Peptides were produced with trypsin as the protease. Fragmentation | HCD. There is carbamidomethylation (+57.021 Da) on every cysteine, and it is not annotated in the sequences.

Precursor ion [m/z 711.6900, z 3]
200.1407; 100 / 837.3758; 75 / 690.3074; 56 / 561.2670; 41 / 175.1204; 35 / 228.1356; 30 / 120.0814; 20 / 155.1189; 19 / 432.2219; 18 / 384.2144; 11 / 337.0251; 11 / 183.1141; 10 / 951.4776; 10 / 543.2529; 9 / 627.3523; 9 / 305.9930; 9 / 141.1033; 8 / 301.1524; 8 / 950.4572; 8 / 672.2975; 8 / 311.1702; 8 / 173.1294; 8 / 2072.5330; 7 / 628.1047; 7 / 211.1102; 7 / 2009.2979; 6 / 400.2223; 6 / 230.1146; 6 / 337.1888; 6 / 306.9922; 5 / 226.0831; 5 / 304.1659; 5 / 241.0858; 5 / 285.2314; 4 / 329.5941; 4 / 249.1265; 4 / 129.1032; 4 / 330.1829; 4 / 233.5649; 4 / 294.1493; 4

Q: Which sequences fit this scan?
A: {"NITAQVSIQNNLFEEQER": "high, 90%"}

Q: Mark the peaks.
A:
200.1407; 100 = a2 / 837.3758; 75 = y6 / 690.3074; 56 = y5 / 561.2670; 41 = y4 / 175.1204; 35 = y1 / 228.1356; 30 = b2 / 120.0814; 20 = imm(F) / 155.1189; 19 = unassigned / 432.2219; 18 = y3 / 384.2144; 11 = unassigned / 337.0251; 11 = unassigned / 183.1141; 10 = unassigned / 951.4776; 10 = unassigned / 543.2529; 9 = y4-H2O / 627.3523; 9 = b6 / 305.9930; 9 = unassigned / 141.1033; 8 = unassigned / 301.1524; 8 = TAQ internal / 950.4572; 8 = y7 / 672.2975; 8 = y5-H2O / 311.1702; 8 = b3-H2O / 173.1294; 8 = unassigned / 2072.5330; 7 = unassigned / 628.1047; 7 = unassigned / 211.1102; 7 = b2-NH3 / 2009.2979; 6 = unassigned / 400.2223; 6 = b4 / 230.1146; 6 = unassigned / 337.1888; 6 = unassigned / 306.9922; 5 = unassigned / 226.0831; 5 = unassigned / 304.1659; 5 = y2 / 241.0858; 5 = unassigned / 285.2314; 4 = unassigned / 329.5941; 4 = unassigned / 249.1265; 4 = unassigned / 129.1032; 4 = unassigned / 330.1829; 4 = unassigned / 233.5649; 4 = unassigned / 294.1493; 4 = unassigned

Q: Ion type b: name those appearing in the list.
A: b2, b4 and b6.